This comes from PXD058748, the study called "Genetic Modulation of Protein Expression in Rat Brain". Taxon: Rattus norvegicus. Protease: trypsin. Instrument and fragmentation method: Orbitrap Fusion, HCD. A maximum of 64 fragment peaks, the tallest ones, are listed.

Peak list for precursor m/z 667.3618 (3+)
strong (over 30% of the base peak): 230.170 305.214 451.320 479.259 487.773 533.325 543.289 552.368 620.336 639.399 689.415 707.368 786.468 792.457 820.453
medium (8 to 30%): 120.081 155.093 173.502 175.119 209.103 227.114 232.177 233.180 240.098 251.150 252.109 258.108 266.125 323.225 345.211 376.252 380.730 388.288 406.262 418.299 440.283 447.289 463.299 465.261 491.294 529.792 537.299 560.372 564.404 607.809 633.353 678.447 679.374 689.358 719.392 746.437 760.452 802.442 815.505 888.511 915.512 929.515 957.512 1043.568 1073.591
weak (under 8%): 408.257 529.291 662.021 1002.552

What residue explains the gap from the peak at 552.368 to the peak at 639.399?
The separation is 87.031, consistent with serine (S) at residue mass 87.032.

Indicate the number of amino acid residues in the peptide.
11 residues in total.

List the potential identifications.
(+304.21)-WESLHQEFSTK(+304.21), very high, 99%

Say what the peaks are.
120.081 -> immonium F, 240.098 -> QE-18 internal, 251.150 -> LH internal, 258.108 -> QE internal, 266.125 -> HQ internal, 305.214 -> whole tag, 451.320 -> y1, 463.299 -> a1, 479.259 -> b5(2+), 491.294 -> b1, 543.289 -> b6(2+), 552.368 -> y2, 607.809 -> b7(2+), 620.336 -> b2, 639.399 -> y3, 679.374 -> a3, 689.358 -> b3-18, 707.368 -> b3, 786.468 -> y4, 792.457 -> a4, 802.442 -> b4-18, 820.453 -> b4, 915.512 -> y5, 929.515 -> a5, 957.512 -> b5, 1043.568 -> y6

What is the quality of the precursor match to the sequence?
The m/z calculates to 667.3626, so the error is -1.2 ppm.

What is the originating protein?
Spectrin repeat containing nuclear envelope protein 1 (Syne1, A0ABK0LEP2), residues 6302 to 6312 (shared; other genes: 1).

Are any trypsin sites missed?
Zero missed sites.

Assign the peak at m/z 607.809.
m/z 607.809 is assigned as b7(2+), that is, the first 7 residues (WESLHQE), charge 2+.